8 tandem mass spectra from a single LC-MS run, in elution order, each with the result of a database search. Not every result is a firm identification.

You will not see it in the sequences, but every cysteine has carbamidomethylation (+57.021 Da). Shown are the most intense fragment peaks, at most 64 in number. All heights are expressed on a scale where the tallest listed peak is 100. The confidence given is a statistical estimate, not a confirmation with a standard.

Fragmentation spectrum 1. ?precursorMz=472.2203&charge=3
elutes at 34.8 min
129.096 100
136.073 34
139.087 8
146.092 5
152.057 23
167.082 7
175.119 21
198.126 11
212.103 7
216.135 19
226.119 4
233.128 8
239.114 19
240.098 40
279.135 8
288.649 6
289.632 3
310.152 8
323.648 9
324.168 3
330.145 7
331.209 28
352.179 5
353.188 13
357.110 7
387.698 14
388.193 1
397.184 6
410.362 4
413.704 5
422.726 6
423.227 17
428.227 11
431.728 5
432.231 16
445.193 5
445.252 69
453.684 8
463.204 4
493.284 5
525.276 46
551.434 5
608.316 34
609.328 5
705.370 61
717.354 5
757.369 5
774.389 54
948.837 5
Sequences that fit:
#1 QQASKS(+79.97)PYNGVR	probable, 95%
Error: -0.8 ppm
Intensity explained: 57%
Protein match: Cyclin-L1 (CCNL1, Q9UK58)
Fragment annotation:
m/z 175.119: y1
m/z 198.126: int SK-H2O
m/z 216.135: int SK
m/z 239.114: b2-H2O
m/z 240.098: b2-NH3
m/z 310.152: b3-H2O
m/z 331.209: y3
m/z 353.188: y6(2+)
m/z 387.698: y7-H3PO4(2+)
m/z 397.184: b4-H2O
m/z 428.227: y4-NH3
m/z 445.252: y4
m/z 525.276: b5-H2O
m/z 608.316: y5
m/z 705.370: y6
m/z 774.389: y7-H3PO4

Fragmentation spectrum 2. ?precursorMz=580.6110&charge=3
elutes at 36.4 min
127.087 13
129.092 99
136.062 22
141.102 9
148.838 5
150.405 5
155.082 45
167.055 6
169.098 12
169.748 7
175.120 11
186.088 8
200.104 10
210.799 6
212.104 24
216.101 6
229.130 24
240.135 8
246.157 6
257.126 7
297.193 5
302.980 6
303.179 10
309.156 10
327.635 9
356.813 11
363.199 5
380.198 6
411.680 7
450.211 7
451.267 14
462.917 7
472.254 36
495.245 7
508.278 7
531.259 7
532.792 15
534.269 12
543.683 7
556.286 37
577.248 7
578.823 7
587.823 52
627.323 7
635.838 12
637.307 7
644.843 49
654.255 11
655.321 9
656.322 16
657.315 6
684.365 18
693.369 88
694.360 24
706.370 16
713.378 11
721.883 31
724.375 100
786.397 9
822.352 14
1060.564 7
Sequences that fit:
#1 AGAGPGGPPQKPAPSS(+79.97)QR	possible, 55%
#2 AGAGPGGPPQKPAPS(+79.97)SQR	possible, 45%
The peaks do not settle the modification site.
Protein match: U3 small nucleolar RNA-associated protein 18 homolog (UTP18, Q9Y5J1)
Fragment annotation, taking the likeliest candidate:
m/z 127.087: int GP-CO
m/z 141.102: int PA-CO
m/z 155.082: int GP
m/z 169.098: int PA
m/z 175.120: y1
m/z 186.088: int GAG
m/z 200.104: b3
m/z 212.104: int GPG
m/z 229.130: a4
m/z 257.126: b4
m/z 297.193: int KPA
m/z 303.179: y2
m/z 309.156: int PGGP
m/z 327.635: y5(2+)
m/z 411.680: y7(2+)
m/z 450.211: b7-H2O
m/z 451.267: int PPQK
m/z 508.278: b12(2+)
m/z 534.269: int PGGPPQ
m/z 556.286: y5-H3PO4
m/z 587.823: y11-H3PO4(2+)
m/z 627.323: y6-H3PO4
m/z 635.838: b15(2+)
m/z 644.843: y13-H3PO4(2+)
m/z 654.255: y5
m/z 656.322: y12-H2O(2+)
m/z 693.369: y14-H3PO4(2+)
m/z 721.883: y15-H3PO4(2+)
m/z 724.375: y7-H3PO4
m/z 822.352: y7

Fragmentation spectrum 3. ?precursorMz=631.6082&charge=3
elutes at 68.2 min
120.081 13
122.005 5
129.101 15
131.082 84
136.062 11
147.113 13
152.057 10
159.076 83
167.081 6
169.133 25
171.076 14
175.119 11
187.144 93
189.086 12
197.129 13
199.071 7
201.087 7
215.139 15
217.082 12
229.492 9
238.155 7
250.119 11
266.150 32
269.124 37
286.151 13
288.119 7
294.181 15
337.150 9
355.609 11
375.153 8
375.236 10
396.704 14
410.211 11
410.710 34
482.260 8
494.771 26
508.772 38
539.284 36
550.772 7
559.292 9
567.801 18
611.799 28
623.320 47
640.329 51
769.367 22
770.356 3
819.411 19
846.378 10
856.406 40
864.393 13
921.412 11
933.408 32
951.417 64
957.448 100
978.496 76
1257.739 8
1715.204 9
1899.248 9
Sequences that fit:
#1 SAESPTS(+79.97)PVTSETGSTFK	probable, 95%
Error: -3.2 ppm
Intensity explained: 38%
Protein match: A-kinase anchor protein 12 (AKAP12, Q02952)
Fragment annotation:
m/z 120.081: immonium F
m/z 129.101: y1-H2O
m/z 131.082: a2
m/z 147.113: y1
m/z 159.076: b2
m/z 288.119: b3
m/z 294.181: y2
m/z 375.153: b4
m/z 482.260: y4
m/z 539.284: y5
m/z 611.799: y12-H3PO4(2+)
m/z 640.329: y6
m/z 769.367: y7
m/z 856.406: y8
m/z 957.448: y9

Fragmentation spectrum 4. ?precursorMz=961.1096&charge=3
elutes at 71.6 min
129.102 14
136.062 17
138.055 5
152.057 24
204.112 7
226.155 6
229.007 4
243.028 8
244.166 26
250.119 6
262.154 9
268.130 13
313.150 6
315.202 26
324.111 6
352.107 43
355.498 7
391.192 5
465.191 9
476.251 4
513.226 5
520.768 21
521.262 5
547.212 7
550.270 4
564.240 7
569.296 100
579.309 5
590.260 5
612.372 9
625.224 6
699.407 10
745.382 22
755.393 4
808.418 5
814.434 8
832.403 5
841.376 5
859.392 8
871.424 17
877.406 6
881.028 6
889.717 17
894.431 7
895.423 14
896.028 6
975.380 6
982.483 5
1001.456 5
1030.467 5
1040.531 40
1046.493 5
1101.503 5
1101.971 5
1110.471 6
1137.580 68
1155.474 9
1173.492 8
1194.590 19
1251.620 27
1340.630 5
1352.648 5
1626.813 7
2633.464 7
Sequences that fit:
#1 AGPEGTS(+79.97)PPTPTPSTATGGPPEDSPTVAPK	possible, 60%
#2 AGPEGTSPPT(+79.97)PTPSTATGGPPEDSPTVAPK	unlikely, 15%
#3 AGPEGTSPPTPT(+79.97)PSTATGGPPEDSPTVAPK	unlikely, 10%
The peaks do not settle the modification site.
Protein match: Histone-lysine N-methyltransferase 2B (KMT2B, Q9UMN6)
Fragment annotation, taking the likeliest candidate:
m/z 129.102: y1-H2O
m/z 226.155: y2-H2O
m/z 244.166: y2
m/z 313.150: int TGGP
m/z 315.202: y3
m/z 513.226: b6
m/z 520.768: y10(2+)
m/z 569.296: y11(2+)
m/z 612.372: y6
m/z 699.407: y7
m/z 814.434: y8
m/z 877.406: b10-H3PO4
m/z 975.380: b10
m/z 1040.531: y10
m/z 1137.580: y11
m/z 1155.474: b12-H2O
m/z 1173.492: b12
m/z 1194.590: y12
m/z 1251.620: y13
m/z 1352.648: y14

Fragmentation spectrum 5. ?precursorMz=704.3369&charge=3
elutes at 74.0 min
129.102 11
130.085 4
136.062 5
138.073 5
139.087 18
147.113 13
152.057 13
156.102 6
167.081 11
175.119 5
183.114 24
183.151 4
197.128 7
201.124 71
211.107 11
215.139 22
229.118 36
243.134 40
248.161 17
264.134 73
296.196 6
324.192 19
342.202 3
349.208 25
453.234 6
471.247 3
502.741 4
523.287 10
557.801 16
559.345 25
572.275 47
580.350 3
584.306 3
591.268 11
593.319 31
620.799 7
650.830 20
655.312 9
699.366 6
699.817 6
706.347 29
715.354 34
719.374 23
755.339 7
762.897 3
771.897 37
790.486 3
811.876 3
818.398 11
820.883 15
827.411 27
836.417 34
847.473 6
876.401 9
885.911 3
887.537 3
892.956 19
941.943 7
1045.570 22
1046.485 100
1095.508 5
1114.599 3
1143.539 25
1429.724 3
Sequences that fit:
#1 EVIEIEDAS(+79.97)PTKCPITTK	confident, 99%
Error: -0.8 ppm
Intensity explained: 56%
Protein match: Transcriptional regulator ATRX (ATRX, P46100)
Fragment annotation:
m/z 129.102: y1-H2O
m/z 130.085: y1-NH3
m/z 147.113: y1
m/z 197.128: int IT-H2O
m/z 201.124: a2
m/z 211.107: b2-H2O
m/z 215.139: int IT
m/z 229.118: b2
m/z 243.134: int IE
m/z 248.161: y2
m/z 324.192: b3-H2O
m/z 342.202: b3
m/z 349.208: y3
m/z 453.234: b4-H2O
m/z 471.247: b4
m/z 523.287: y9(2+)
m/z 557.801: y10-H3PO4(2+)
m/z 559.345: y5
m/z 593.319: y11-H3PO4(2+)
m/z 650.830: y12-H3PO4(2+)
m/z 699.817: y12(2+)
m/z 715.354: y13-H3PO4(2+)
m/z 719.374: y6
m/z 755.339: y13-H2O(2+)
m/z 771.897: y14-H3PO4(2+)
m/z 811.876: y14-H2O(2+)
m/z 820.883: y14(2+)
m/z 836.417: y15-H3PO4(2+)
m/z 847.473: y7
m/z 876.401: y15-H2O(2+)
m/z 892.956: y16-H3PO4(2+)
m/z 941.943: y16(2+)
m/z 1045.570: y9
m/z 1114.599: y10-H3PO4

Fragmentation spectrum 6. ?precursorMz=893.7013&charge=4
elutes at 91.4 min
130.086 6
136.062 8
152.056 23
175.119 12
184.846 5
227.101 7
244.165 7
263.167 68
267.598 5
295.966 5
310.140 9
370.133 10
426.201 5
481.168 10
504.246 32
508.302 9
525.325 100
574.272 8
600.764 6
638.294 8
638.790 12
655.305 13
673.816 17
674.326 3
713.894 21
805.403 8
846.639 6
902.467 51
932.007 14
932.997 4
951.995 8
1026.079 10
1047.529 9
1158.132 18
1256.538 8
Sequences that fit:
#1 KQDAET(+79.97)PPPPDPPAPETLLAPPPLPSTPDPPRR	possible, 60%
Fragment annotation:
m/z 175.119: y1
m/z 227.101: int PE
m/z 263.167: y4(2+)
m/z 310.140: int PPD
m/z 426.201: b4-NH3
m/z 504.246: int PPPPD
m/z 508.302: y4-NH3
m/z 525.325: y4
m/z 655.305: b6-H3PO4
m/z 713.894: y13(2+)
m/z 1026.079: y19(2+)

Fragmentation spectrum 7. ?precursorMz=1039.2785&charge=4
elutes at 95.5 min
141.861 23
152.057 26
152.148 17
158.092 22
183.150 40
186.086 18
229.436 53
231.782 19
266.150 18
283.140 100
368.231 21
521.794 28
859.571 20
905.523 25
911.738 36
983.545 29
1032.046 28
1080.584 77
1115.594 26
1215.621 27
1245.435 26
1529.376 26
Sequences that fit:
#1 NAPLPSLQNGPNT(+79.97)PNKPSSPPPPQQFVVQHSLFGSPVAK	unlikely, 25%
#2 NAPLPSLQNGPNTPNKPSS(+79.97)PPPPQQFVVQHSLFGSPVAK	unlikely, 20%
#3 NAPLPS(+79.97)LQNGPNTPNKPSSPPPPQQFVVQHSLFGSPVAK	unlikely, 10%
#4 NAPLPSLQNGPNTPNKPS(+79.97)SPPPPQQFVVQHSLFGSPVAK	unlikely, 5%
The peaks do not settle the modification site.
Fragment annotation, taking the likeliest candidate:
m/z 158.092: a2
m/z 186.086: b2
m/z 283.140: b3
m/z 521.794: y10(2+)
m/z 905.523: y9
m/z 983.545: y18(2+)
m/z 1032.046: y19(2+)
m/z 1080.584: y20(2+)
m/z 1115.594: y21-NH3(2+)

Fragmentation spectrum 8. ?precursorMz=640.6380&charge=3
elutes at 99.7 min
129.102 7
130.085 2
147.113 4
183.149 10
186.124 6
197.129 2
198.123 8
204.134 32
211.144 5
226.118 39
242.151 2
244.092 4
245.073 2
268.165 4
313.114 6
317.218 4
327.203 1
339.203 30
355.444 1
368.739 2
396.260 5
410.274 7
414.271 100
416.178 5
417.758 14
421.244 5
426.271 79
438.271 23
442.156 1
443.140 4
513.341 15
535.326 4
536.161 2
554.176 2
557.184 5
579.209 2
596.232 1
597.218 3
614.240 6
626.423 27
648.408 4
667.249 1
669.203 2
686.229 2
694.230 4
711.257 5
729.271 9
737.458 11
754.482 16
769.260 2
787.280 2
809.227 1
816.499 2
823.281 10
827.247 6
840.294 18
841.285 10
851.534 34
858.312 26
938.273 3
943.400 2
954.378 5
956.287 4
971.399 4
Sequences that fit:
#1 ATNES(+79.97)EDEIPQLVPIGK	probable, 95%
Error: -0.2 ppm
Intensity explained: 84%
Protein match: Ribosomal L1 domain-containing protein 1 (RSL1D1, O76021)
Fragment annotation:
m/z 129.102: y1-H2O
m/z 130.085: y1-NH3
m/z 147.113: y1
m/z 183.149: int IP-CO
m/z 186.124: y2-H2O
m/z 197.129: int VP
m/z 198.123: int PQ-CO
m/z 204.134: y2
m/z 211.144: int IP
m/z 226.118: int PQ
m/z 242.151: int QL
m/z 244.092: int NE
m/z 268.165: int PIG
m/z 317.218: y3
m/z 339.203: int IPQ
m/z 396.260: y4-H2O
m/z 414.271: y4
m/z 416.178: b4
m/z 417.758: y8-NH3(2+)
m/z 426.271: y8(2+)
m/z 438.271: int PQLV
m/z 513.341: y5
m/z 535.326: int PQLVP
m/z 614.240: b6-H3PO4
m/z 626.423: y6
m/z 648.408: int PQLVPI
m/z 729.271: b7-H3PO4
m/z 737.458: y7-NH3
m/z 754.482: y7
m/z 809.227: b7-H2O
m/z 827.247: b7
m/z 851.534: y8
m/z 858.312: b8-H3PO4
m/z 938.273: b8-H2O
m/z 956.287: b8
m/z 971.399: b9-H3PO4

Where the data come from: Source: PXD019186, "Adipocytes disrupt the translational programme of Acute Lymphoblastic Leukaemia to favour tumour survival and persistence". The sample originates from Homo sapiens. Conditions of this sample: strain: Nalm-6; material: leukaemia cells isolated from co-culture; health: acute lymphoblastic leukaemia; medium: RPMI 1640 with 10% FBS; extract: phosphopeptides (TiO2 enrichment). The proteins underwent trypsin digestion. The instrument used was Q Exactive.